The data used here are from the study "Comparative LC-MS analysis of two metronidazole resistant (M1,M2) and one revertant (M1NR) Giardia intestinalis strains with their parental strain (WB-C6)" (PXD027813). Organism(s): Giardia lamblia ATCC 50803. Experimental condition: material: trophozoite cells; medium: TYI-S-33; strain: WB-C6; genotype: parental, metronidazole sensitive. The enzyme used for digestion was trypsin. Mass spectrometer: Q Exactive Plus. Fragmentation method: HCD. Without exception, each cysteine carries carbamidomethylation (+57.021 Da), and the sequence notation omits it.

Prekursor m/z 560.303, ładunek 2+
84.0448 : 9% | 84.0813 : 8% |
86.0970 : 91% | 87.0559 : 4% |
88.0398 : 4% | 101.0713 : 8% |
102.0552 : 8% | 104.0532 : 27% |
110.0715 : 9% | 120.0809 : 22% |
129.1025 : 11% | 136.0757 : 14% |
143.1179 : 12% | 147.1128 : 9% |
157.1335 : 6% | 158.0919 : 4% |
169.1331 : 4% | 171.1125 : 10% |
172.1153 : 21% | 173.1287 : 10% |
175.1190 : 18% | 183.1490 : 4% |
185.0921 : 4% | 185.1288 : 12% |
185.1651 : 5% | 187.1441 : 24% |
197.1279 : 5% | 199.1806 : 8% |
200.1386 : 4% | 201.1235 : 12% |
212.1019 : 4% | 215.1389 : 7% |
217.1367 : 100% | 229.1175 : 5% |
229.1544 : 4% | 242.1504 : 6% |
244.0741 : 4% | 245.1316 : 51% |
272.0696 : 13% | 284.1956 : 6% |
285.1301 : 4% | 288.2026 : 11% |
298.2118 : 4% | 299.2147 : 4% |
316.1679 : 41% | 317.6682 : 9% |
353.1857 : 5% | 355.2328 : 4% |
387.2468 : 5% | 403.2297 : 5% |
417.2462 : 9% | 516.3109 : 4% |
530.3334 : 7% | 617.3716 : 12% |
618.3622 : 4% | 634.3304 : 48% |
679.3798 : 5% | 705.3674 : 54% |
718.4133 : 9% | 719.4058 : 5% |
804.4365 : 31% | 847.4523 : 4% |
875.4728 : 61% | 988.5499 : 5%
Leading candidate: MLAVAPNFTR (confidence 0.99)
PTMs: none; Formula: C50H82N14O13S; Monoisotopic mass: 1118.5906 Da; Share of listed intensity explained: 67%; Backbone bonds with an ion: 6 of 9; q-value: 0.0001
Marked peaks:
86.0970,imm L/I
87.0559,imm N
104.0532,imm M
120.0809,imm F
143.1179,internal AV-CO
157.1335,internal LA-CO
158.0919,y1-NH3
171.1125,internal AV
175.1190,y1
185.1288,internal LA
212.1019,internal PN
217.1367,a2
242.1504,internal AVA
245.1316,b2
284.1956,internal LAV
316.1679,b3
317.6682,y5++
353.1857,y6++
355.2328,internal LAVA
634.3304,y5
705.3674,y6
804.4365,y7
875.4728,y8
988.5499,y9